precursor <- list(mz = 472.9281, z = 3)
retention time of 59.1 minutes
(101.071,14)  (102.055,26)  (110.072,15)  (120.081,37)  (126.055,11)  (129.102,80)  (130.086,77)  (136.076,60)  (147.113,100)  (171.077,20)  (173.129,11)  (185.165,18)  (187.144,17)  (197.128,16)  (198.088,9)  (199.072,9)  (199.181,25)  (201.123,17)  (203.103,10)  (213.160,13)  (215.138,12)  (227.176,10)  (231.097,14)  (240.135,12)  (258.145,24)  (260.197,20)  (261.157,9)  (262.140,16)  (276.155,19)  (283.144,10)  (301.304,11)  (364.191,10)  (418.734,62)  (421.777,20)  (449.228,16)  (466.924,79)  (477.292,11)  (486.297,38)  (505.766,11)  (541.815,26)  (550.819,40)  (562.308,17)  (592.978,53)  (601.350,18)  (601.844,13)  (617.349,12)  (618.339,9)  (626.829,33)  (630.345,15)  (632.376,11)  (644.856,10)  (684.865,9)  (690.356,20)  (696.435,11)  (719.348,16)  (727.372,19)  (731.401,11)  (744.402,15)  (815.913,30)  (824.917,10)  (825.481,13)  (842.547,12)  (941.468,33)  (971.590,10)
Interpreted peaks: y1 +K (147.113), y2 +E (276.155), y7 (842.547), y7^2 (421.777), y8 +E (971.590), y8^2 (486.297), y9^2 +E (550.819), y11^2 +ST (644.856), y1-H2O (129.102), y1-NH3 (130.086), y2-H2O (258.145), y8-H2O^2 (477.292), y9-H2O^2 (541.815), b2-H2O (198.088), b2-NH3 (199.072), b8-H2O^2 (449.228), b9-H2O^2 (505.766), b10-H2O^2 (562.308), b11-H2O^2 (626.829), a1 (101.071), parent-H2O^3 (466.924), int(LL-CO) (199.181), int(TE-CO) (203.103), int(LL) (227.176), int(TE) (231.097), immonium E (102.055)
Plausible peptides:
* QSTEEAIRLLEK | 0.99
Modified residues: none | Error: +0.3 ppm | Share of listed intensity explained: 51% | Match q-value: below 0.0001 | From protein: Iduronate 2-sulfatase (Ids, Q08890) | Protein positions: 202-213 | Organism: Mus musculus | Precursor neutral mass: 1415.762 Da

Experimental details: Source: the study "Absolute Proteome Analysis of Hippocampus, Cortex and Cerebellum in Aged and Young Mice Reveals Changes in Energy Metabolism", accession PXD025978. Sample source (organism): Mus musculus. Sample details: strain: C57BL/10J; extract: SDS lysate, MED FASP LysC and trypsin digest. Protein cleavage by trypsin. MS instrument: Q Exactive HF | fragmentation: HCD.